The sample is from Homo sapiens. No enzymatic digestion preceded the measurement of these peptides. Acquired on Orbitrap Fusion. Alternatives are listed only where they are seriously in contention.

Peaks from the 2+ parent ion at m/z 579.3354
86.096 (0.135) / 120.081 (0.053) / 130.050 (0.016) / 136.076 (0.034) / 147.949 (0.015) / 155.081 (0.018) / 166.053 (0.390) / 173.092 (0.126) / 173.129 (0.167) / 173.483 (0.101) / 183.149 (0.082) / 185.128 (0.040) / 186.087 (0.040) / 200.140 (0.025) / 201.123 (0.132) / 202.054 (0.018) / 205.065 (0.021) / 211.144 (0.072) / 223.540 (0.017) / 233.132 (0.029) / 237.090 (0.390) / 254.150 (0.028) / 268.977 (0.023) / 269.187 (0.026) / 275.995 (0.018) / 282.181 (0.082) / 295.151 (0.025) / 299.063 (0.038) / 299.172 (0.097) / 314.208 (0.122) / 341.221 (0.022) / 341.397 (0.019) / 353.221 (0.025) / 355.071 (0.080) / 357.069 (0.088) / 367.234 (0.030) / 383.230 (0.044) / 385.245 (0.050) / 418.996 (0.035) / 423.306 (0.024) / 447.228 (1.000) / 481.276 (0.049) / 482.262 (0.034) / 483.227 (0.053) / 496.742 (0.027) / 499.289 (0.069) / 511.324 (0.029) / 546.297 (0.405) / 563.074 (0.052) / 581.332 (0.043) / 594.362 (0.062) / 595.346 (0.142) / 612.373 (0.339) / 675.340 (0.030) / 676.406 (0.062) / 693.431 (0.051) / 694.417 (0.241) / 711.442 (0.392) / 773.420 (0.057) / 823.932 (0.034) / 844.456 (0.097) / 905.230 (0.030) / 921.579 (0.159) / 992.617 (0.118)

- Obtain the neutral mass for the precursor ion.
  M = (m/z − 1.00728) × 2 = 1156.656 Da.

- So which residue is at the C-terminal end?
  M, methionine.

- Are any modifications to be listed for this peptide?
  Yes. To report: oxidation on M11.

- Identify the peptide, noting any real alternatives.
  - SLLANIVPIAM(ox) | confident

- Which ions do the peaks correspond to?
  y4 at 447.228 | y5 at 546.297 | b7 at 711.442 | y1 at 166.053 | y2 at 237.090 | b6 at 612.373 | b7-NH3 at 694.417 | a2 at 173.129 | b9 at 921.579 | b6-NH3 at 595.346 | imm L/I at 86.096 | b2 at 201.123 | y2-CH4SO at 173.092 | b3 at 314.208 | b10 at 992.617 | internal LAN at 299.172 | y8 at 844.456 | internal PI-CO at 183.149 | internal PIA at 282.181 | internal PI at 211.144 | b5 at 499.289 | b6-H2O at 594.362 | y7 at 773.420 | b7-H2O at 693.431 | b4 at 385.245 | b5-H2O at 481.276 | y4-CH4SO at 383.230 | internal LA at 185.128 | internal AN at 186.087 | b5-NH3 at 482.262 | b4-H2O at 367.234